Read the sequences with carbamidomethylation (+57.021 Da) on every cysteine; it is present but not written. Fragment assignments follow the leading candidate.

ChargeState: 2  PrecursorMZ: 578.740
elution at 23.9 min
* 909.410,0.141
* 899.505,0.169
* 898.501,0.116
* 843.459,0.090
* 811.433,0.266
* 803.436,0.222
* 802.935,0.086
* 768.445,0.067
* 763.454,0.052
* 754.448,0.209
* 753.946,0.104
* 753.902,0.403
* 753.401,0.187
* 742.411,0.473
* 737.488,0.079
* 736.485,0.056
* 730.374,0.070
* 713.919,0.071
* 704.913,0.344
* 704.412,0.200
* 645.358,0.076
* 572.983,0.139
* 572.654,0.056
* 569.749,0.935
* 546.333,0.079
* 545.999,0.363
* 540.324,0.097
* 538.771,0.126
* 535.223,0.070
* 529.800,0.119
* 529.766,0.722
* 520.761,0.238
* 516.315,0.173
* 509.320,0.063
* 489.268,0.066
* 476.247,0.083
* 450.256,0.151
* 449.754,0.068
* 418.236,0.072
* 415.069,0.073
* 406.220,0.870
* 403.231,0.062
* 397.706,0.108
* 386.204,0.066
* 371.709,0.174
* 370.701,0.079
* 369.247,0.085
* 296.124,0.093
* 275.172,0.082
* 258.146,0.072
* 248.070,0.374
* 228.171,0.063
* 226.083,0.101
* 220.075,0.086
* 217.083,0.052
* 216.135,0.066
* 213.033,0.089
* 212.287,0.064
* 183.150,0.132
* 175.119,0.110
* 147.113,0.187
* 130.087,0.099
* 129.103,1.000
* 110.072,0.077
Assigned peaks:
ion	m/z
y1	147.113
y2	275.172
y3	403.231
y4	516.315
y5	645.358
y6	742.411
y6 2+	371.709
y7	909.410
y8 2+	535.223
b2	248.070
b3	415.069
y1-H2O	129.103
y1-NH3	130.087
y2-NH3	258.146
y3-NH3	386.204
y7-H3PO4	811.433
y7-H3PO4 2+	406.220
a2	220.075
Proposed peptides:
- SCS(ph)PELQQK, probability 99%
Calculated monoisotopic mass: 1155.4631 Da
Explained intensity: 38%
Bond coverage: 8 of 8
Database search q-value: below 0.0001
From protein: Carbonyl reductase [NADPH] 1 (CBR1, P16152)
Location: 149-157
Protein's organism: Homo sapiens

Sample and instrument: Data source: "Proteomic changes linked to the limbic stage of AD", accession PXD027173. The sample derives from Homo sapiens. Protease: trypsin. MS/MS on Q Exactive HF, fragmentation by HCD.